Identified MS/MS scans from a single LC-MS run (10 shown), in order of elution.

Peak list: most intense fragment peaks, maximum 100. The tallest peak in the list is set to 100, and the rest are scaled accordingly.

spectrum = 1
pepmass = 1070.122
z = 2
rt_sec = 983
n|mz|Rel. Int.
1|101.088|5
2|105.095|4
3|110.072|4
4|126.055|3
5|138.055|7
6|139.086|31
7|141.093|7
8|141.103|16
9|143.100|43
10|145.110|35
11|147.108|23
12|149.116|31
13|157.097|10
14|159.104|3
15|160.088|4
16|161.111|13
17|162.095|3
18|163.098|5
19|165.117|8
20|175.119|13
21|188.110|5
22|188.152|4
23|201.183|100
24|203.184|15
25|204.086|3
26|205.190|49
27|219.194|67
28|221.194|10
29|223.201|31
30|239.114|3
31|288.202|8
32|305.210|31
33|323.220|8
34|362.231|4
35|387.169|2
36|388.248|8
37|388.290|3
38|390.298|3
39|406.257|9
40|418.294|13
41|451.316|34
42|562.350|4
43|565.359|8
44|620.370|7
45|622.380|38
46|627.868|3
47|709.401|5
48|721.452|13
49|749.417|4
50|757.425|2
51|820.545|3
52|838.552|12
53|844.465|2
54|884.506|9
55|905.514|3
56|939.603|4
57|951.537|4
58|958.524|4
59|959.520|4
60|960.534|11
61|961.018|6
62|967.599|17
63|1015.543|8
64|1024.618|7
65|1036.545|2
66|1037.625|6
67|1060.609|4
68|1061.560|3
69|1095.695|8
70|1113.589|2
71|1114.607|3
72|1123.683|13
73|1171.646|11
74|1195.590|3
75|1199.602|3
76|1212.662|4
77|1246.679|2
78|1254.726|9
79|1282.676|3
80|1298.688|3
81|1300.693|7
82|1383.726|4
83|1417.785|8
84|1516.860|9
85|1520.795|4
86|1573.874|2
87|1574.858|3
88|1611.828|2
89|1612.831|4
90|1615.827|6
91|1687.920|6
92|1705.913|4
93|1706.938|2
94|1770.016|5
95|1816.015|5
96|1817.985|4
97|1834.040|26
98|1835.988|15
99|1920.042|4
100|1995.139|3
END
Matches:
- (itraq8)-TK(itraq8)EGVMYVGNK(itraq8) isolated at M+1 | 99%
Elemental formula: C74[13C]21H160N23[15N]3O26S
Calculated monoisotopic mass: 2137.2333 Da
Backbone bonds with an ion: 10 of 10
Marked peaks: {"y1": 451.32, "y2": 565.36, "y3": 622.38, "y4": 721.45, "y5": 884.51, "y6": 1015.54, "y7": 1114.61, "y8": 1171.65, "y9": 1300.69, "b1": 406.26, "b2": 838.55, "b3": 967.60, "b4": 1024.62, "b5": 1123.68, "b5(2+)": 562.35, "b6": 1254.73, "b6(2+)": 627.87, "b7": 1417.79, "b7(2+)": 709.40, "b8": 1516.86, "b9": 1573.87, "b10": 1687.92, "b10(2+)": 844.47, "y9-H2O": 1282.68, "b2-H2O": 820.55, "a3": 939.60, "a5": 1095.70, "precursor-H2O(2+)": 1060.61, "whole tag": 305.21}

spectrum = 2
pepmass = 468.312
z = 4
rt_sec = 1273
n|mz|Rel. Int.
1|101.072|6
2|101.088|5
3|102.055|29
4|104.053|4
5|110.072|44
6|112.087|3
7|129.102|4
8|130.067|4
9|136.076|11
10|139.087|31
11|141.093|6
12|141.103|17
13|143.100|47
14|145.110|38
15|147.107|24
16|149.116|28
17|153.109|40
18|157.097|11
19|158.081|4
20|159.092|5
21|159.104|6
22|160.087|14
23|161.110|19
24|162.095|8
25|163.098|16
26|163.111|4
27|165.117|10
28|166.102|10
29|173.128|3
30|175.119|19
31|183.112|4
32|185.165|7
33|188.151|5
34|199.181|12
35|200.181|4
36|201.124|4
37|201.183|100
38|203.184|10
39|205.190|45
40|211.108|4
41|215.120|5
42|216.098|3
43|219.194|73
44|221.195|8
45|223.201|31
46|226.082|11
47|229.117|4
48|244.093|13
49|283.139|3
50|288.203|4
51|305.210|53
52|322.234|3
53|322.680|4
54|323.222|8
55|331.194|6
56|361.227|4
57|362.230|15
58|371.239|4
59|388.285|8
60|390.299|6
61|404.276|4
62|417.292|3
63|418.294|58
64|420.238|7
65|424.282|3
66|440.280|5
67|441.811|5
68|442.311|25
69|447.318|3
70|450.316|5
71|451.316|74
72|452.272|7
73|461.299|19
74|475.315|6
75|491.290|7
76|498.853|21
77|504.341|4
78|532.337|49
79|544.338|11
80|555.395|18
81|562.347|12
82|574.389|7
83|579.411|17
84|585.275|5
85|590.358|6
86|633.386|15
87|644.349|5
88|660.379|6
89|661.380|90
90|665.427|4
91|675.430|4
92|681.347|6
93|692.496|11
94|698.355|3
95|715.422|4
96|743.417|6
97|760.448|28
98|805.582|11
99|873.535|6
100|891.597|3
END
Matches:
- (itraq8)-LNEVIIK(itraq8)K(itraq8) isolated at M+1 | 99%
Elemental formula: C65[13C]21H153N20[15N]3O21
Calculated monoisotopic mass: 1868.2227 Da
Backbone bonds with an ion: 7 of 7
Taxon: Acanthochromis polyacanthus
Marked peaks: {"y1": 451.32, "y2(2+)": 442.31, "y3(2+)": 498.85, "y4(2+)": 555.40, "b1": 418.29, "b2": 532.34, "b3": 661.38, "b4": 760.45, "b5": 873.54, "b3-NH3": 644.35, "b4-NH3": 743.42, "a1": 390.30, "a2": 504.34, "a3": 633.39, "imm E": 102.06, "whole tag": 305.21}

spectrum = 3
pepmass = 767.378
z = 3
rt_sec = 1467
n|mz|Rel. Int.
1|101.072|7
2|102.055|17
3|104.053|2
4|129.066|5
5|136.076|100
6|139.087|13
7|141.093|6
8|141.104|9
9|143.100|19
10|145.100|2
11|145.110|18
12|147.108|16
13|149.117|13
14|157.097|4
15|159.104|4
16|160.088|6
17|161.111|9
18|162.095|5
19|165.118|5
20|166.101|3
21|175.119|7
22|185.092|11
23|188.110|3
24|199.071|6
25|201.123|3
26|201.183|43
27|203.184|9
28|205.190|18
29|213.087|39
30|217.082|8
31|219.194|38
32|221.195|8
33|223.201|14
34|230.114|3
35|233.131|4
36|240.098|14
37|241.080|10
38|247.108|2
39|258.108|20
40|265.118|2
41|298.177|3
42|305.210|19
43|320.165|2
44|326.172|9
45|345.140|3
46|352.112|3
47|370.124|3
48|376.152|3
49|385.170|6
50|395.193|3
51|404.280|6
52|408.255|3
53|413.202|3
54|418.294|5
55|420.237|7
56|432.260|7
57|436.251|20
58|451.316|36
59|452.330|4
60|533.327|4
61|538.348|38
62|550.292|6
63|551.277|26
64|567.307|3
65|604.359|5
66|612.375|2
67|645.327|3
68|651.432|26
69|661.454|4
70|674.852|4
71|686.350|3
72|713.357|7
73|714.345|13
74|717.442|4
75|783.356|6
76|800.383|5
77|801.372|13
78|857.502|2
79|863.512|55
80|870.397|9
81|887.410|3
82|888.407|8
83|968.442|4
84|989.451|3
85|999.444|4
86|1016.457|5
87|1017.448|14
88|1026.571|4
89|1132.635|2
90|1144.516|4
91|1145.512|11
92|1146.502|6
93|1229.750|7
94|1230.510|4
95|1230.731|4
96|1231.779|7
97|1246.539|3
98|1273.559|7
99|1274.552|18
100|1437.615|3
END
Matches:
- (itraq8)-MN(deam)YSSEQEYPDLSK(itraq8) | 98%
Elemental formula: C86[13C]14H154N22[15N]2O35S
Calculated monoisotopic mass: 2299.1140 Da
Backbone bonds with an ion: 12 of 13
Taxon: Acanthochromis polyacanthus
Marked peaks: {"y1": 451.32, "y2": 538.35, "y3": 651.43, "y5": 863.51, "y5(2+)": 432.26, "y6": 1026.57, "b1": 436.25, "b2": 551.28, "b3": 714.35, "b4": 801.37, "b5": 888.41, "b6": 1017.45, "b7": 1145.51, "b8": 1274.55, "b9": 1437.62, "b4-H2O": 783.36, "b5-H2O": 870.40, "b6-H2O": 999.44, "a1": 408.26, "a3": 686.35, "a6": 989.45, "int PD-CO": 185.09, "int SE-H2O": 199.07, "int LS": 201.12, "int PD": 213.09, "int SE": 217.08, "int EQ-CO": 230.11, "int EQ-H2O": 240.10, "int EQ": 258.11, "int PDL": 326.17, "int SEQ": 345.14, "int YPD": 376.15, "int PDLS": 413.20, "imm Q": 101.07, "imm E": 102.06, "imm M": 104.05, "imm Y": 136.08, "whole tag": 305.21}

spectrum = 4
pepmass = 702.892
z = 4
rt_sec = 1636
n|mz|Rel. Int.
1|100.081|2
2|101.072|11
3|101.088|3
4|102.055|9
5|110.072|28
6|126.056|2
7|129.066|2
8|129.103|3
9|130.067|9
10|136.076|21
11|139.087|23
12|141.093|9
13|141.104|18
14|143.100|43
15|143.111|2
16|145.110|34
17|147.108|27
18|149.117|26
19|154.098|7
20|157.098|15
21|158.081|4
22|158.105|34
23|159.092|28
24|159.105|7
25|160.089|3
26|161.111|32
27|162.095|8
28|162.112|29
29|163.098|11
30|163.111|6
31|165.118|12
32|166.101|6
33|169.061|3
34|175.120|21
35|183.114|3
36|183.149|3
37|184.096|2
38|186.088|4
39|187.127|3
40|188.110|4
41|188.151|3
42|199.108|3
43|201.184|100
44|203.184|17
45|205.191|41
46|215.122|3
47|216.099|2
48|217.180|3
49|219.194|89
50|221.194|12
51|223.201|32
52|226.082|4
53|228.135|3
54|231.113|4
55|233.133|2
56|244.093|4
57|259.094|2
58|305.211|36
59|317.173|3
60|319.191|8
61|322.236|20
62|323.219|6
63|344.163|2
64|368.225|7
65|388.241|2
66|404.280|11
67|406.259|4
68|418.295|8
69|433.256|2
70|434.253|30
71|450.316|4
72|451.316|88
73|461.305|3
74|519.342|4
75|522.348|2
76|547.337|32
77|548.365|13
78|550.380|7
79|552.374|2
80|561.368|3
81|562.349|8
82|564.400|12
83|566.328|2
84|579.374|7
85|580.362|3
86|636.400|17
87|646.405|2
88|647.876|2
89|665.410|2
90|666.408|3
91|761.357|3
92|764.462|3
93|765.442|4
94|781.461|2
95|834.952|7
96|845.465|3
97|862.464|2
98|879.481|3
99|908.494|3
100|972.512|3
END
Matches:
- (itraq8)-ELPTFK(itraq8)DNDFLNEGQK(itraq8) isolated at M+1 | 99%
Elemental formula: C105[13C]21H199N30[15N]3O38
Calculated monoisotopic mass: 2806.5269 Da
Backbone bonds with an ion: 9 of 15
Marked peaks: {"y1": 451.32, "y2": 579.37, "y3": 636.40, "y4": 765.44, "y5": 879.48, "b1": 434.25, "b2": 547.34, "b9(2+)": 834.95, "b10(2+)": 908.49, "y2-H2O": 561.37, "y2-NH3": 562.35, "a1": 406.26, "a2": 519.34, "imm Q": 101.07, "imm E": 102.06, "whole tag": 305.21}

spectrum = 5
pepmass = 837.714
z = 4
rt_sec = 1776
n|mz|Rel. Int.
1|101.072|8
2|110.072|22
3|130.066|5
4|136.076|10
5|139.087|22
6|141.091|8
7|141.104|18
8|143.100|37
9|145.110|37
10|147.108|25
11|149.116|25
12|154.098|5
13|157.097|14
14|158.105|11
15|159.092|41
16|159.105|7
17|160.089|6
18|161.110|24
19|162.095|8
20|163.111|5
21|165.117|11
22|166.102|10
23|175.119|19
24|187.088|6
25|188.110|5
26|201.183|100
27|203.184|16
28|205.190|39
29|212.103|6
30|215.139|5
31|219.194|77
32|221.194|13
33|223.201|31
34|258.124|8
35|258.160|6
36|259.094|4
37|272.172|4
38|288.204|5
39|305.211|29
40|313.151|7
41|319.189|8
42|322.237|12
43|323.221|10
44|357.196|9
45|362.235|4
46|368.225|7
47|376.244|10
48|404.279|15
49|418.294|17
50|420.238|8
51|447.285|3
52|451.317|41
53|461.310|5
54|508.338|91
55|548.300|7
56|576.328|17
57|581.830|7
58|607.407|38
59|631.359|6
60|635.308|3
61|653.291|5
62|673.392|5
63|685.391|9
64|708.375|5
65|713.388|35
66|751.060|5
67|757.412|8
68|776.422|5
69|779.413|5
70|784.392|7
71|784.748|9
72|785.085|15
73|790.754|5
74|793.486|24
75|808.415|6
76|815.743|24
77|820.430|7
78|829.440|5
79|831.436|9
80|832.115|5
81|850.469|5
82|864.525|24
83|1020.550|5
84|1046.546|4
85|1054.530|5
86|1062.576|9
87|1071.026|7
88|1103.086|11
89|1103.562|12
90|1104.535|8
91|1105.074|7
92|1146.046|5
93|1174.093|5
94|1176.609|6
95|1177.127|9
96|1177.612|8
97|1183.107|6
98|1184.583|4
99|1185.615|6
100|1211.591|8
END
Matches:
- (itraq8)-AAEHPPALAVLSHTPDGATQTIAWVGK(itraq8) isolated at M+1 | 98%
Elemental formula: C137[13C]14H240N40[15N]2O43
Calculated monoisotopic mass: 3345.8295 Da
Backbone bonds with an ion: 14 of 26
Taxon: Acanthochromis polyacanthus
Marked peaks: {"y1": 451.32, "y2": 508.34, "y3": 607.41, "y4": 793.49, "y5": 864.53, "b1": 376.24, "b2": 447.29, "b3": 576.33, "b4": 713.39, "b4(2+)": 357.20, "b9(2+)": 581.83, "b10(2+)": 631.36, "b14(2+)": 850.47, "b18(2+)": 1020.55, "b21(2+)": 1185.62, "b21(3+)": 790.75, "b21-H2O(2+)": 1176.61, "a4": 685.39, "imm Q": 101.07, "imm H": 110.07, "imm W": 159.09, "whole tag": 305.21}

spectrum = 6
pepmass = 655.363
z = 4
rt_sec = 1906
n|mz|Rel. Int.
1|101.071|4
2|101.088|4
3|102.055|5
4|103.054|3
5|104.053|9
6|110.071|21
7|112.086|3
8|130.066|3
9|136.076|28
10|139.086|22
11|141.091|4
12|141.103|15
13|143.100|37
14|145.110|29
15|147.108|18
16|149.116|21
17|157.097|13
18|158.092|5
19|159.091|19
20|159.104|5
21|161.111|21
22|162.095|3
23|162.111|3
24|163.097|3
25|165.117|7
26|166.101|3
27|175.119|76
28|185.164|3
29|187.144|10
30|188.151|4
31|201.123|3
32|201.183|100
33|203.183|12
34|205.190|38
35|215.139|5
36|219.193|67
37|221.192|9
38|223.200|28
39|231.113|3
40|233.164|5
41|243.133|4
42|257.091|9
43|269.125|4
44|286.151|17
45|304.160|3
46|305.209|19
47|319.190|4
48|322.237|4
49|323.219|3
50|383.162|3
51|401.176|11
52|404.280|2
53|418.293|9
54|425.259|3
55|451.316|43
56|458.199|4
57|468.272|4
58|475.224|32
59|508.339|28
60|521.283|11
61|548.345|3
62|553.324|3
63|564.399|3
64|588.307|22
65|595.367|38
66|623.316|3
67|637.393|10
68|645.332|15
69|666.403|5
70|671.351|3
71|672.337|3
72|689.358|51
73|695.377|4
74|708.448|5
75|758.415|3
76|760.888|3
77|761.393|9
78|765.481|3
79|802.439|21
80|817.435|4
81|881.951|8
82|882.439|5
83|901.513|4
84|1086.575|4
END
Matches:
- (itraq8)-TDK(itraq8)DTGYMLEFLSGK(itraq8) isolated at M+1 | 99%
Elemental formula: C96[13C]21H189N26[15N]3O35S
Calculated monoisotopic mass: 2616.4237 Da
Backbone bonds with an ion: 9 of 14
Taxon: Acanthochromis polyacanthus
Marked peaks: {"y1": 451.32, "y2": 508.34, "y3": 595.37, "y4": 708.45, "b2": 521.28, "b7(2+)": 695.38, "b8(2+)": 760.89, "b9(2+)": 817.44, "b10(2+)": 881.95, "imm E": 102.06, "imm M": 104.05, "imm Y": 136.08, "whole tag": 305.21, "b8(2+) 13C": 761.39}

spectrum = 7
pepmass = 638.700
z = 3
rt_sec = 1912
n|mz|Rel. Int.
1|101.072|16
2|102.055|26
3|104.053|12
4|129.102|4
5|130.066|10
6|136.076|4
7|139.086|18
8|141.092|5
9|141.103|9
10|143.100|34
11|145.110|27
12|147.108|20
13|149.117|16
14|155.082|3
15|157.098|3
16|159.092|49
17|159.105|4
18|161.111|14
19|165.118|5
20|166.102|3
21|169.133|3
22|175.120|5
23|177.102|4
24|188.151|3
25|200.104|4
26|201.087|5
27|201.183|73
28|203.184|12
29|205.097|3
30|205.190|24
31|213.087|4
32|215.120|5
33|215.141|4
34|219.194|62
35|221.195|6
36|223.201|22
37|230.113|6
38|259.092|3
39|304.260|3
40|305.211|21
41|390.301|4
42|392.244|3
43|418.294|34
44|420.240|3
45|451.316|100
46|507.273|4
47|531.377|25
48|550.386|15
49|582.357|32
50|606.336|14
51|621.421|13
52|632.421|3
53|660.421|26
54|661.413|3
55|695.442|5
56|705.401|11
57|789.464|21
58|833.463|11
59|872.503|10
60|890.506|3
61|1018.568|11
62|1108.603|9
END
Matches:
- (itraq8)-LLEETQAELMK(itraq8) isolated at M+1 | 99%
Elemental formula: C70[13C]14H145N19[15N]2O26S
Calculated monoisotopic mass: 1912.0801 Da
Backbone bonds with an ion: 9 of 10
Marked peaks: {"y1": 451.32, "y2": 582.36, "y3": 695.44, "b1": 418.29, "b2": 531.38, "b3": 660.42, "b4": 789.46, "b5": 890.51, "b6": 1018.57, "b5-H2O": 872.50, "a1": 390.30, "a3": 632.42, "imm Q": 101.07, "imm E": 102.06, "imm M": 104.05, "whole tag": 305.21}

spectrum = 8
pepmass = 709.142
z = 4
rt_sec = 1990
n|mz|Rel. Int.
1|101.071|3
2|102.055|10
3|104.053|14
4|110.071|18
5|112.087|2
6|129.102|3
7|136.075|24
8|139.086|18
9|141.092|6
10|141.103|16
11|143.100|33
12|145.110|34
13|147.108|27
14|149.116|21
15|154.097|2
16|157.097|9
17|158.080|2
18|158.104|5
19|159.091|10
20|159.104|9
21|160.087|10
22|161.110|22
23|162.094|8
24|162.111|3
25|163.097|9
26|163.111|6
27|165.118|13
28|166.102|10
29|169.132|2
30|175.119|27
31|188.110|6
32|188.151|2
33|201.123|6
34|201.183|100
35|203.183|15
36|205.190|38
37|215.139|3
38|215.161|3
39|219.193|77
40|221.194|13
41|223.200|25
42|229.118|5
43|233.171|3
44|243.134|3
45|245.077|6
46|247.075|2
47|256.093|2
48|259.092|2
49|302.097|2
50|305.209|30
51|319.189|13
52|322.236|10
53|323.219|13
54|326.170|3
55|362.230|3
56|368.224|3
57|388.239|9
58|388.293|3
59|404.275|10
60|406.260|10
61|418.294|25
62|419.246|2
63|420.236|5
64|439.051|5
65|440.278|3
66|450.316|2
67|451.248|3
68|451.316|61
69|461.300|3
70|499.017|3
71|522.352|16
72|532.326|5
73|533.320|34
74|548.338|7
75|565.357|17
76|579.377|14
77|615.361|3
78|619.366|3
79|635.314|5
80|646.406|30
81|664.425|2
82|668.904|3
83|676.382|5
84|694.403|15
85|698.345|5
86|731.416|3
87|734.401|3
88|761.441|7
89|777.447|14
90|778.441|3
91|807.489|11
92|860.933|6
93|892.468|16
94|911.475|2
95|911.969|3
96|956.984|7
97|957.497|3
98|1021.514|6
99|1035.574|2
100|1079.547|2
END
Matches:
- (itraq8)-LDLMDEGTDAK(itraq8)DILENK(itraq8) isolated at M+1 | 99%
Elemental formula: C101[13C]21H206N29[15N]3O41S
Calculated monoisotopic mass: 2831.5355 Da
Backbone bonds with an ion: 11 of 16
Marked peaks: {"y1": 451.32, "y2": 565.36, "y3": 694.40, "y4": 807.49, "b1": 418.29, "b2": 533.32, "b3": 646.41, "b4": 777.45, "b5": 892.47, "b6": 1021.51, "b12(2+)": 956.98, "y2-NH3": 548.34, "y3-H2O": 676.38, "int DEG": 302.10, "int DAK(itraq8)": 619.37, "imm E": 102.06, "imm M": 104.05, "whole tag": 305.21}

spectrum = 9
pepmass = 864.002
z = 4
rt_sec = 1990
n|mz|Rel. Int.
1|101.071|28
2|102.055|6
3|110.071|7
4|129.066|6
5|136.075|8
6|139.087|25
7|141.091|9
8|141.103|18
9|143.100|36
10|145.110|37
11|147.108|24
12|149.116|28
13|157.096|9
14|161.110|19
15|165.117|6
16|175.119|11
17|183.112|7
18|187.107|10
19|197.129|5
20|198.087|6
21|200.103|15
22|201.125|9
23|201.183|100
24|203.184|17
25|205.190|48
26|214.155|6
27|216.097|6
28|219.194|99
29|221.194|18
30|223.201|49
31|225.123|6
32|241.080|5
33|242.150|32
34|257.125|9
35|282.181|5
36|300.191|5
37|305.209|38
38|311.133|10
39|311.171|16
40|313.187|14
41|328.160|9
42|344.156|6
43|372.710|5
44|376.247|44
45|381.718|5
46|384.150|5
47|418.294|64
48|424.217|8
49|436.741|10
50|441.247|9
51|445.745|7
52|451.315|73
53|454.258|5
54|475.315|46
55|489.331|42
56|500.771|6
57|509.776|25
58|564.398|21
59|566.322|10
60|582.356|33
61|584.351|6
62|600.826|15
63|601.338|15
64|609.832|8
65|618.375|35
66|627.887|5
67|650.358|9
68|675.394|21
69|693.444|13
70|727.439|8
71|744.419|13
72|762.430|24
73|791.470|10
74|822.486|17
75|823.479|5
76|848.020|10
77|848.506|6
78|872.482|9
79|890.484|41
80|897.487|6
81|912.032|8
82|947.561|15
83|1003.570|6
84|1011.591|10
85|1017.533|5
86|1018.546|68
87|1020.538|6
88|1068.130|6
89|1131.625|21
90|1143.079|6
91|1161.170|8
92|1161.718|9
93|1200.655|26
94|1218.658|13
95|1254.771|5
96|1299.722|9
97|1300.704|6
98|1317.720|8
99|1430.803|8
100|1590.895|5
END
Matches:
- (itraq8)-LAEGSQQISVLQAQLQAQK(itraq8)EELK(itraq8) isolated at M+1 | 99%
Elemental formula: C130[13C]21H259N40[15N]3O47
Calculated monoisotopic mass: 3450.9814 Da
Backbone bonds with an ion: 21 of 22
Marked peaks: {"y1": 451.32, "y2": 564.40, "y3": 693.44, "y4": 822.49, "y5": 1254.77, "y5(2+)": 627.89, "y7(2+)": 727.44, "y8(2+)": 791.47, "y9(2+)": 848.02, "y10(2+)": 912.03, "y11(2+)": 947.56, "y12(2+)": 1011.59, "y13(2+)": 1068.13, "y15(2+)": 1161.17, "b1": 418.29, "b2": 489.33, "b3": 618.38, "b4": 675.39, "b5": 762.43, "b6": 890.48, "b7": 1018.55, "b8": 1131.63, "b9": 1218.66, "b10": 1317.72, "b11": 1430.80, "b5-H2O": 744.42, "b6-H2O": 872.48, "b9-H2O": 1200.66, "b10-H2O": 1299.72, "b10-NH3": 1300.70, "int ISV-H2O": 282.18, "int ISV": 300.19, "int LQA": 313.19, "int QAQ": 328.16, "int SQQ": 344.16, "imm Q": 101.07, "imm E": 102.06, "whole tag": 305.21}

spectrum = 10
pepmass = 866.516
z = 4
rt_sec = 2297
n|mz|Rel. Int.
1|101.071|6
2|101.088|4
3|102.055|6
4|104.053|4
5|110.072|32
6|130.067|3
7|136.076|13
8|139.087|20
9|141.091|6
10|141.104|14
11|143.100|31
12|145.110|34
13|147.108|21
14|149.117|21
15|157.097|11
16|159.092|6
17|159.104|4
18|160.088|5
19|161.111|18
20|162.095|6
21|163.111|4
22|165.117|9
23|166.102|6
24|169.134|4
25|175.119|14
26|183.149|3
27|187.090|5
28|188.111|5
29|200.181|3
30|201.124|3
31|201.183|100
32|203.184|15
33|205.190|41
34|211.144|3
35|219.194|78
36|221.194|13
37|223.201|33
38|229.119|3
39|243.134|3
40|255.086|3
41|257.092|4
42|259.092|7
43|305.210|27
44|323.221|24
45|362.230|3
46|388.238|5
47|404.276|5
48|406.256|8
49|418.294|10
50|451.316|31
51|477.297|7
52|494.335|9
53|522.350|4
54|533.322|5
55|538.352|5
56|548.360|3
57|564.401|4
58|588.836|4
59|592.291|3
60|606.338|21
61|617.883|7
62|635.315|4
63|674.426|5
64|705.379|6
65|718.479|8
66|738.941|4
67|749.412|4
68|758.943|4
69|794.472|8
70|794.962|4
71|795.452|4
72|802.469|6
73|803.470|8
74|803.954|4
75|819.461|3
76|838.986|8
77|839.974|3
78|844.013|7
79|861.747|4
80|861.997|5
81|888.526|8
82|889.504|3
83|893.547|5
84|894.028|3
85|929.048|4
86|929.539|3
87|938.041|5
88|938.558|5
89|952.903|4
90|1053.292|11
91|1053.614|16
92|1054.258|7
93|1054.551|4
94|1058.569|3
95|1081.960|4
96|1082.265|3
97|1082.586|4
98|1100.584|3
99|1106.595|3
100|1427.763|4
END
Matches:
- (itraq8)-TAEPVK(itraq8)LEEAVVATAVEELRPVAK(itraq8) isolated at M+1 | 99%
Elemental formula: C134[13C]21H265N38[15N]3O46
Calculated monoisotopic mass: 3461.0273 Da
Backbone bonds with an ion: 16 of 23
Marked peaks: {"y1": 451.32, "y2": 522.35, "y4": 718.48, "y6(2+)": 494.34, "y11(2+)": 758.94, "y12(2+)": 794.47, "y13(2+)": 844.01, "y14(2+)": 893.55, "y15(2+)": 929.05, "y21(3+)": 952.90, "b1": 406.26, "b2": 477.30, "b3": 606.34, "b5": 802.47, "b6(2+)": 617.88, "b7(2+)": 674.43, "b8(2+)": 738.94, "b9(2+)": 803.47, "b10(2+)": 838.99, "b11(2+)": 888.53, "b12(2+)": 938.04, "b9-NH3(2+)": 794.96, "b12-NH3(2+)": 929.54, "precursor-H2O(4+)": 861.75, "precursor-NH3(4+)": 862.00, "imm E": 102.06, "whole tag": 305.21}

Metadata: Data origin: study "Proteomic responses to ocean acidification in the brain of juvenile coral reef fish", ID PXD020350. Taxonomy: Acanthochromis polyacanthus. Whole brain proteins from AllPrep flow-through, acetone precipitated, urea lysis, trypsin digestion, Sep-Pak desalting, iTRAQ 8-plex labelling of pooled samples, SCX fractionation into 15 fractions, nanoLC-MS/MS on Q Exactive HF, positive mode, top-10 HCD, three technical replicates. Recorded for this sample: material: whole brain; time: juvenile, 5 weeks old; extract: protein, tryptic peptides, SCX fractionated; mixed channels: control and elevated CO2 (short-term, long-term, inter-generational) for sensitive and tolerant parental phenotypes. The proteins were cleaved with trypsin. Instrument = Q Exactive HF.